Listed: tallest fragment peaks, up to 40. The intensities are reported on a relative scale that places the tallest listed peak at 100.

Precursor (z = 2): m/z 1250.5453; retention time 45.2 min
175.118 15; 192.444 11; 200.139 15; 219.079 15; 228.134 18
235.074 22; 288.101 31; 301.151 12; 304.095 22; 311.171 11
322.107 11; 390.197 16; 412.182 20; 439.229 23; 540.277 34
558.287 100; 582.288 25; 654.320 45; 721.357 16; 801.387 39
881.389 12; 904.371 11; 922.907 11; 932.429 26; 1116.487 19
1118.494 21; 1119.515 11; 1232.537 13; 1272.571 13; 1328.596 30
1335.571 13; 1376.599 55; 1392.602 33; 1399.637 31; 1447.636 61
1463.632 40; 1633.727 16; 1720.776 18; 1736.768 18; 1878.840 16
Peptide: SM(ox)SVNSGTSSVAGSNWMFNTTYR (confidence 99%)
Chemical formula: C104H158N30O38S2
Theoretical neutral mass: 2499.0795 Da
Error: -1.4 ppm
Explained intensity: 48%
Measured neutral mass: 2499.076 Da
Residues whose order the peaks leave open: S1-M2, V4-S6, G7-T8, S10-V11, G13-S14, T21-Y22
Peaks accounted for: 175.118 = y1, 439.229 = y3, 540.277 = y4, 654.320 = y5, 801.387 = y6, 932.429 = y7, 1118.494 = y8, 1232.537 = y9, 1376.599 = y11, 1447.636 = y12, 1633.727 = y14, 1720.776 = y15, 1878.840 = y17, 235.074 = b2, 322.107 = b3, 304.095 = b3-H2O, 228.134 = internal VAG, 301.151 = internal SVN

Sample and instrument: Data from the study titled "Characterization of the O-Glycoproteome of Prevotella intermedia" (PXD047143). Source organism: Prevotella intermedia ATCC 25611 = DSM 20706. Sample conditions: strain: ATCC 25611. Peptides were produced with trypsin as the protease. Instrument = Orbitrap Fusion Lumos.